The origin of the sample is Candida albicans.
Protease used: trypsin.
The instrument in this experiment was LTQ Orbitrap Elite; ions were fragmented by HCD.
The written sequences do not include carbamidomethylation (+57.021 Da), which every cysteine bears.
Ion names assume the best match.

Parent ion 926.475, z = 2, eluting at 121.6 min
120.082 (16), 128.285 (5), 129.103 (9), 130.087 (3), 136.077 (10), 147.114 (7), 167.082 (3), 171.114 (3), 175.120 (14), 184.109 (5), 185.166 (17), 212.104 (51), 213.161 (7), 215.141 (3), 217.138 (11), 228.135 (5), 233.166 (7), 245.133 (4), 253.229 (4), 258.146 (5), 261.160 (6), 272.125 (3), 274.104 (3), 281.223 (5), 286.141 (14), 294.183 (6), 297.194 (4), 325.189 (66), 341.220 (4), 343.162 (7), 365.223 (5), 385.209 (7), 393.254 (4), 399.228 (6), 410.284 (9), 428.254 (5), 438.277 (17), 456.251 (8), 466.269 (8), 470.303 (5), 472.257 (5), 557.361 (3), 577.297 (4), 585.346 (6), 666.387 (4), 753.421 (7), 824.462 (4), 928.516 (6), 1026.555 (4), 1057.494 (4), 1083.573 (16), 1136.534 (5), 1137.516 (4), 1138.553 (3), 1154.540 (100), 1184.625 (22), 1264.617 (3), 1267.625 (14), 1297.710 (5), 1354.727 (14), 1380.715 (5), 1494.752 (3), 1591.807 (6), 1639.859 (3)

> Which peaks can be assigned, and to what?
y10 = 1154.540, int. PNL = 325.189, int. PNLL = 438.277, imm F = 120.082, y11 = 1267.625, y1 = 175.120, int. PST = 286.141, imm Y = 136.077, a2 = 233.166, int. LPST = 399.228, b5 = 585.346, b2 = 261.160, y14 = 1591.807, b4 = 472.257, y10-18 = 1136.534, y12 = 1380.715, y5 = 577.297, y10-17 = 1137.516, int. NLL = 341.220, y9 = 1057.494, y13 = 1494.752

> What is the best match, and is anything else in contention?
1) IFPNLLPSTYESTVDR | 0.90

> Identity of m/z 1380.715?
Assignment for m/z 1380.715: y12, i.e. the last 12 residues (LLPSTYESTVDR), charge 1+.